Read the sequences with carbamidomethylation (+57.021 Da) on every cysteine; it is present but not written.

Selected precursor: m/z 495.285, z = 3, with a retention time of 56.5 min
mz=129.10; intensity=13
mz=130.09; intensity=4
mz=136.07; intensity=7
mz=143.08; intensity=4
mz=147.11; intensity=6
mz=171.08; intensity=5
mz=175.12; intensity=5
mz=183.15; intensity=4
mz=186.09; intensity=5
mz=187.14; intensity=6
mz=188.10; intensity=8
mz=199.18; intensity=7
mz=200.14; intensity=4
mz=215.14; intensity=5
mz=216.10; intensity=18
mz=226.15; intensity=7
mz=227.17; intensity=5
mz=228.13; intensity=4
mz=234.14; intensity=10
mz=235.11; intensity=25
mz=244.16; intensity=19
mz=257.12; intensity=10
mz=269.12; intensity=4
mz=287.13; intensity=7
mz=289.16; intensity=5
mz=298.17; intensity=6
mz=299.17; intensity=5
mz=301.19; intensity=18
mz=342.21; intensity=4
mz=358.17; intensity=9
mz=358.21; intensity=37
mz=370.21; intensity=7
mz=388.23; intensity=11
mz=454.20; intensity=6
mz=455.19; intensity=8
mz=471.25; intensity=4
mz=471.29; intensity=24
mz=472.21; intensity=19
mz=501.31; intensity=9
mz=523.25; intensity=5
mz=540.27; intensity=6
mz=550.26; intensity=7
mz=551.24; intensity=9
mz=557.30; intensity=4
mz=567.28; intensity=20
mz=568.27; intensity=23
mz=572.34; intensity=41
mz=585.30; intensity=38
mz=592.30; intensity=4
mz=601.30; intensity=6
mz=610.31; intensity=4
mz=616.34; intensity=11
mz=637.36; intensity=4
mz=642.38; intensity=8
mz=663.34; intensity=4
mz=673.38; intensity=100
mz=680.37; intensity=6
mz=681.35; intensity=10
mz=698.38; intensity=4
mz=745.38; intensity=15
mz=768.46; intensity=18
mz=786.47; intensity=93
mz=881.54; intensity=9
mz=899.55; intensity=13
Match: NTAANLLLTTIGGPK [0.99]
Mods: none
Molecular formula: C65H114N18O21
Calculated monoisotopic mass: 1482.8406 Da
Cleavages seen: 13 of 14
Identified fragments:
147.11: y1
244.16: y2
301.19: y3
358.21: y4
471.29: y5
572.34: y6
673.38: y7
786.47: y8
899.55: y9
216.10: b2
287.13: b3
358.17: b4
472.21: b5
585.30: b6
698.38: b7
129.10: y1-H2O
130.09: y1-NH3
226.15: y2-H2O
768.46: y8-H2O
881.54: y9-H2O
269.12: b3-H2O
454.20: b5-H2O
455.19: b5-NH3
567.28: b6-H2O
568.27: b6-NH3
680.37: b7-H2O
681.35: b7-NH3
188.10: a2
557.30: a6
143.08: int. AA
186.09: int. AN
187.14: int. LT-CO
199.18: int. LL-CO
200.14: int. NL-CO
215.14: int. LT
227.17: int. LL
228.13: int. NL
257.12: int. AAN
299.17: int. ANL
370.21: int. AANL

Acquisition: Protein cleavage by trypsin. MS/MS on Orbitrap Fusion Lumos, fragmentation by HCD.